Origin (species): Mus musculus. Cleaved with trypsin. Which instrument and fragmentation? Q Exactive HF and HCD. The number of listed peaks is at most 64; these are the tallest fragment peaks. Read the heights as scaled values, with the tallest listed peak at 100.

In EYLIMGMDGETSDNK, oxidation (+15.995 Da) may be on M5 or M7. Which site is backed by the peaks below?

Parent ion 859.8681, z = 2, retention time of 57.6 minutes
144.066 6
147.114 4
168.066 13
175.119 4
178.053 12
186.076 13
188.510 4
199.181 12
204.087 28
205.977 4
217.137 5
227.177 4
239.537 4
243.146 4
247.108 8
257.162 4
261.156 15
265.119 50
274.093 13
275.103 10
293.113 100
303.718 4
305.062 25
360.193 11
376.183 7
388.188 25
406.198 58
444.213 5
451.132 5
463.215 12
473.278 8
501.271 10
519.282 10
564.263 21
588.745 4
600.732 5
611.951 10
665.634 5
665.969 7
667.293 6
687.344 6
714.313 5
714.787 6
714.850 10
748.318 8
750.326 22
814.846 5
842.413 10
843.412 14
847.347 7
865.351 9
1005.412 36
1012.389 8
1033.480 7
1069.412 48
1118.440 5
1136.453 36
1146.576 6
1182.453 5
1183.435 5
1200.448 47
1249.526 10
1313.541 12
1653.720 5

The ions y9 at 1012.389 and y10 at 1069.412 fit M7 and not M5. Localized to M7: EYLIMGM[+15.9949]DGETSDNK.

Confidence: 99%
Interpreted peaks:
  293.113 b2
  406.198 b3
  265.119 a2
  1069.412 y10
  1200.448 y11
  1136.453 y11-CH4SO
  1005.412 y10-CH4SO
  388.188 b3-H2O
  750.326 y7
  564.263 y5
  261.156 y2
  463.215 y4
  199.181 internal LI-CO
  1313.541 y12
  501.271 b4-H2O
  275.103 b2-H2O
  519.282 b4
  865.351 y8
  1012.389 y9
  376.183 y3
  847.347 y8-H2O
  600.732 y11++
  1183.435 y11-NH3
  451.132 internal MGM[+15.9949]D
  147.114 y1
  227.177 internal LI
  243.146 y2-H2O